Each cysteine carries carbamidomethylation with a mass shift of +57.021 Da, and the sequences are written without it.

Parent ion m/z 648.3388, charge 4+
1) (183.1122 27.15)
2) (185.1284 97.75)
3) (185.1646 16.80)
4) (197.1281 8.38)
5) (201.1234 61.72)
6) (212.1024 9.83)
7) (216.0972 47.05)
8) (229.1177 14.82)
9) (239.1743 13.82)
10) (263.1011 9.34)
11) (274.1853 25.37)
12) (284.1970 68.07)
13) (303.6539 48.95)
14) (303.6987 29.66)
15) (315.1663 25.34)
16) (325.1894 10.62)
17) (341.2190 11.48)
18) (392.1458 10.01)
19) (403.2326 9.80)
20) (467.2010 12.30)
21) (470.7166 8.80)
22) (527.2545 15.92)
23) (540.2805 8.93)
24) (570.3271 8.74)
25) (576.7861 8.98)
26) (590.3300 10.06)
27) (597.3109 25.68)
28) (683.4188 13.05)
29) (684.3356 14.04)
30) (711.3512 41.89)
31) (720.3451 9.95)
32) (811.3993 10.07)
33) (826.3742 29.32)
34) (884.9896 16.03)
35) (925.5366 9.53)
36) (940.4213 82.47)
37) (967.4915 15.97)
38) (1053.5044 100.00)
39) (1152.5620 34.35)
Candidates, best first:
1) IAVLGPGSWGTALSQVLNDNGHEVR (prob. 99%)
PTMs: none
Precursor error: -1.5 ppm
Bonds covered: 12 of 24
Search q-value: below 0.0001
Measured neutral mass: 2589.326 Da
Fragment ions: 274.1853 [y2+]; 403.2326 [y3+]; 540.2805 [y4+]; 597.3109 [y5+]; 711.3512 [y6+]; 826.3742 [y7+]; 940.4213 [y8+]; 470.7166 [y8++]; 1053.5044 [y9+]; 527.2545 [y9++]; 1152.5620 [y10+]; 576.7861 [y10++]; 684.3356 [y12++]; 185.1284 [b2+]; 284.1970 [b3+]; 183.1122 [LS-H2O internal]; 201.1234 [LS internal]; 212.1024 [GPG internal]; 216.0972 [SQ internal]; 229.1177 [EV internal]; 315.1663 [SQV internal]; 341.2190 [QVL internal]

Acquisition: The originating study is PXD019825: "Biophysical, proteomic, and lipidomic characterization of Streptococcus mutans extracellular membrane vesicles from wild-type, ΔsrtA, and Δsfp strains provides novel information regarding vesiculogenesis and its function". In terms of species, the sample is from Streptococcus mutans serotype C. Sample conditions: material: cytoplasmic membrane; medium: Terleckyj defined medium; genotype: wild type. The proteins had been digested by trypsin. MS used: Q Exactive HF.